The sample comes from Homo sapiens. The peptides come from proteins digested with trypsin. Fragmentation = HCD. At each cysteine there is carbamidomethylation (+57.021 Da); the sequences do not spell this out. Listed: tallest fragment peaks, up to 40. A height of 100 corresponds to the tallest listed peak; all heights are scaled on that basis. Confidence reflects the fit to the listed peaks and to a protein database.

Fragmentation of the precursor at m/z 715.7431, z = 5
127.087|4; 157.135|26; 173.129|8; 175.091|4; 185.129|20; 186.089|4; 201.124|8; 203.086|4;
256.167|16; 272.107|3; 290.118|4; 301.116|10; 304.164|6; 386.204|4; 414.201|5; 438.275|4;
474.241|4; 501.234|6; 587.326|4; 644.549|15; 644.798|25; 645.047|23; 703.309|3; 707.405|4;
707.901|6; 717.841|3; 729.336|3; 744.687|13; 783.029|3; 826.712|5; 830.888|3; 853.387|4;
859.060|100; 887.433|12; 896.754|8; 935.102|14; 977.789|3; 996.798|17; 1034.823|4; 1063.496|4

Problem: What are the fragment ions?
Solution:
m/z 304.164: y2 +ER
m/z 717.841: y11 2+
m/z 830.888: y13 2+ +PE
m/z 744.687: y18 3+
m/z 783.029: y19 3+ +D
m/z 826.712: y20 3+ +M
m/z 859.060: y21 3+ +P
m/z 896.754: y22 3+ +I
m/z 935.102: y23 3+ +D
m/z 977.789: y24 3+ +Q
m/z 996.798: y25 3+ +G
m/z 1063.496: y27 3+ +SL
m/z 185.129: b2 +AI
m/z 256.167: b3 +A
m/z 474.241: b5 +MS
m/z 587.326: b6 +L
m/z 887.433: b9 +GQD
m/z 157.135: a2
m/z 173.129: internal SL-CO
m/z 175.091: internal AM-CO
m/z 186.089: internal GQ
m/z 201.124: internal SL
m/z 203.086: internal AM
m/z 272.107: internal AMS-H2O
m/z 290.118: internal AMS
m/z 301.116: internal GQD
m/z 386.204: internal SLGQ
m/z 414.201: internal LGQD

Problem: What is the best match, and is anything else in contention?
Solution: AIAMSLGQDIPMDQRAESPEEVACRKEEEER (99%)

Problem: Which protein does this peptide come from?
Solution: E3 ubiquitin-protein ligase HUWE1 (HUWE1, Q7Z6Z7), residues 1378 to 1408.

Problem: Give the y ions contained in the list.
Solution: y2, y11, y13, y18, y19, y20, y21, y22, y23, y24, y25 and y27.